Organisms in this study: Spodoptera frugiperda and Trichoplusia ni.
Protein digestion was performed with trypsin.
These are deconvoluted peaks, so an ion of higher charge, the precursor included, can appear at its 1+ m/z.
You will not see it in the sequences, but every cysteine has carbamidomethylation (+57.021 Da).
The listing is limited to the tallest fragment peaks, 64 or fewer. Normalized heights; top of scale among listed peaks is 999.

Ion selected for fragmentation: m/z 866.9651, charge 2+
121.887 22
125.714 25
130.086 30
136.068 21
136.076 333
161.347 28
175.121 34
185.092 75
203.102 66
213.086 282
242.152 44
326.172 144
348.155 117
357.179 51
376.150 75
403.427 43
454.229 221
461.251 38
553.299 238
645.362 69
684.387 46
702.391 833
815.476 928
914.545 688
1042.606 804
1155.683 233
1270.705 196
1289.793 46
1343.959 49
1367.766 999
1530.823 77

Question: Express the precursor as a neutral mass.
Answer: Applying (m/z − 1.00728) × 2 yields 1731.916 Da.

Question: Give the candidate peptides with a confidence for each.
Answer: TTYPDIQVIGGNVVTR
Conf.: confident
Next best: none

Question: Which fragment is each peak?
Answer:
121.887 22 ?
125.714 25 ?
130.086 30 ?
136.068 21 ?
136.076 333 immonium Y
161.347 28 ?
175.121 34 y1
185.092 75 b2-H2O
203.102 66 b2
213.086 282 internal PD
242.152 44 internal IQ
326.172 144 internal PDI
348.155 117 b3-H2O
357.179 51 internal DIQ
376.150 75 internal YPD
403.427 43 ?
454.229 221 internal PDIQ
461.251 38 ?
553.299 238 internal PDIQV
645.362 69 y6
684.387 46 y13++
702.391 833 y7
815.476 928 y8
914.545 688 y9
1042.606 804 y10
1155.683 233 y11
1270.705 196 y12
1289.793 46 ?
1343.959 49 ?
1367.766 999 y13
1530.823 77 y14

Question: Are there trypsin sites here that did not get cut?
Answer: No.

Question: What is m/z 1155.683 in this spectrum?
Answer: That peak, m/z 1155.683, is y11: the last 11 residues (IQVIGGNVVTR), charge 1+.